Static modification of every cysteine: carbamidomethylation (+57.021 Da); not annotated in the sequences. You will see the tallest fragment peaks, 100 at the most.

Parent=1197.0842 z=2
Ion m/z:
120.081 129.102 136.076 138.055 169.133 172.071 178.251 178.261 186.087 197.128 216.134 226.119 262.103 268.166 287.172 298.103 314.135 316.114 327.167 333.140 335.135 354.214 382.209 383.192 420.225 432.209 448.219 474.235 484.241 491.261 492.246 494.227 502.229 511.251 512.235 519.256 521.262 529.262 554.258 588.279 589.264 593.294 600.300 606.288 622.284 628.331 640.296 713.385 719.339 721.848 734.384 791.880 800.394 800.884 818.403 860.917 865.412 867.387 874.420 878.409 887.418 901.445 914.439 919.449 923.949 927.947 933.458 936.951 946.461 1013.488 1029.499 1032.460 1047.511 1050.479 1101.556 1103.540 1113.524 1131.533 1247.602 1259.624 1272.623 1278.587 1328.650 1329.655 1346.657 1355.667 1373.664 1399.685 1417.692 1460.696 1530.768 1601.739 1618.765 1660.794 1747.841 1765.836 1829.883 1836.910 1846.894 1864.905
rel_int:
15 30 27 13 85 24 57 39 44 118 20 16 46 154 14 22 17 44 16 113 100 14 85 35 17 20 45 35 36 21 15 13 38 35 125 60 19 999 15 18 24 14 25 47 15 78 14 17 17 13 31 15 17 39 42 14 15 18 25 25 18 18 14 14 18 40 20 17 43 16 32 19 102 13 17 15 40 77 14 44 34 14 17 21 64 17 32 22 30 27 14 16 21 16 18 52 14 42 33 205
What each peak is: 262.103 -> y2 +NE | 333.140 -> y3 +A | 432.209 -> y4 +V | 529.262 -> y5 +P | 628.331 -> y6 +V | 1346.657 -> y13 | 172.071 -> b2 +GN | 335.135 -> b3 +Y | 448.219 -> b4 +L | 519.256 -> b5 +A | 606.288 -> b6 +S | 734.384 -> b7 +K | 946.461 -> b9 +PD | 1047.511 -> b10 +T | 1272.623 -> b12 +PQ | 1373.664 -> b13 +T | 1460.696 -> b14 +S | 1618.765 -> b16 +GT | 1765.836 -> b17 +F | 1864.905 -> b18 +V | 316.114 -> y3-NH3 | 511.251 -> y5-H2O | 512.235 -> y5-NH3 | 1103.540 -> y11-H2O | 1328.650 -> y13-H2O | 502.229 -> b5-NH3 | 588.279 -> b6-H2O | 589.264 -> b6-NH3 | 1029.499 -> b10-H2O | 1355.667 -> b13-H2O | 721.848 -> b14-H2O²⁺ | 1601.739 -> b16-NH3 | 800.884 -> b16-H2O²⁺ | 1747.841 -> b17-H2O | 874.420 -> b17-H2O²⁺ | 1846.894 -> b18-H2O | 923.949 -> b18-H2O²⁺ | 420.225 -> a4 | 491.261 -> a5 | 1836.910 -> a18 | 169.133 -> internal VP-CO | 186.087 -> internal AN | 197.128 -> internal VP | 216.134 -> internal SK | 226.119 -> internal PQ | 268.166 -> internal PVA | 287.172 -> internal ASK | 314.135 -> internal PDT | 327.167 -> internal TPQ | 382.209 -> internal PVAN | 640.296 -> internal PDTPQT | 120.081 -> imm F | 136.076 -> imm Y | 1329.655 -> y13-H2O iso1
Possible sequences: {"GNYLASKPDTPQTSGTFVPVANE": "confident, 99%"}
Molecular formula: C105H161N27O37 | Share of listed intensity explained: 76% | Observed mass: 2392.154 Da | Order taken from the database: G1-N2, P8-D9, P11-Q12, G15-T16, N22-E23

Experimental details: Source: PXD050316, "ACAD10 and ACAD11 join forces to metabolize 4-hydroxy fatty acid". Source organism: Homo sapiens. Sample conditions: material: cell lysate affinity pull-down; extract: anti-HA pull-down. Protein cleavage by Glu-C. Fragmentation was carried out by HCD, with Orbitrap Fusion Lumos as the instrument.